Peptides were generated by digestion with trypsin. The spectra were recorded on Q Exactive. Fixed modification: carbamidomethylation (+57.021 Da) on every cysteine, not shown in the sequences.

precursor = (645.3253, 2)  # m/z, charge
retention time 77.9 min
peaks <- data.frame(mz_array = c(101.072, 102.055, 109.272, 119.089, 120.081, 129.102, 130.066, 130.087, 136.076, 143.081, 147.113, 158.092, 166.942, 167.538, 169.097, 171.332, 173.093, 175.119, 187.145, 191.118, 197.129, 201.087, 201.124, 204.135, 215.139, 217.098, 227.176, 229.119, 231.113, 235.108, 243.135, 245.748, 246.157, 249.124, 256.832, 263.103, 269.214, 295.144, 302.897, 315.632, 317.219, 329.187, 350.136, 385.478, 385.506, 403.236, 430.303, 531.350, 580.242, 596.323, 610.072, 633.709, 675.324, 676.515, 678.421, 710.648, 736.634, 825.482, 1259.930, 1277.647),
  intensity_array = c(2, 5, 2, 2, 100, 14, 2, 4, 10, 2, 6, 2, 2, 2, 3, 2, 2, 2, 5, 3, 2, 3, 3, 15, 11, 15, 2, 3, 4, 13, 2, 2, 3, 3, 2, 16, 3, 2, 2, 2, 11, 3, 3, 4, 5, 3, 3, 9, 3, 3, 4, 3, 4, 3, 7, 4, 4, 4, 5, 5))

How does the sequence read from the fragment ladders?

Precursor m/z 645.3253, charge 2+, neutral mass 1288.636 Da.

y ladder, starting at 19.018 for water plus a proton, read from the C-terminus:
y1 147.113: +128.095 = K
y2 204.135: +57.022 = G
y3 317.219: +113.084 = L/I
y4 430.303: +113.084 = L/I
y5 531.350: +101.047 = T
y6 678.421: +147.071 = F
y7 825.482: +147.061 = F
The gap from the last y ion to the whole peptide (MH+) is 464.16, which corresponds to a gap (residues unknown)

b series read N-terminus first; origin at a proton (1.007):
b2 263.103: +262.096 = a gap (could be D + F, or M + M, in either order)
b3 350.136: +87.033 = S

Across the two ladders, b 350.136 to the complement of y 825.482: 115.03 = D

So far the sequence reads <262.096>SDFFTLLGK, with masses in place of the unread parts. L is written for L/I.

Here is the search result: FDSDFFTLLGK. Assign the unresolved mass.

262.096 = FD (calculated 262.095)
The peptide's calculated mass is 1288.634 Da.

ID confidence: 0.99
Identified fragments:
- imm. F, 120.081
- y1-H2O, 129.102
- y1-NH3, 130.087
- y1, 147.113
- internal-TL-CO, 187.145
- internal-TL-H2O, 197.129
- y2, 204.135
- internal-TL, 215.139
- internal-LL, 227.176
- internal-FT-H2O, 231.113
- a2, 235.108
- internal-FT, 249.124
- b2, 263.103
- internal-FF, 295.144
- y3, 317.219
- b3, 350.136
- y4, 430.303
- y5, 531.350
- y6, 678.421
- y7, 825.482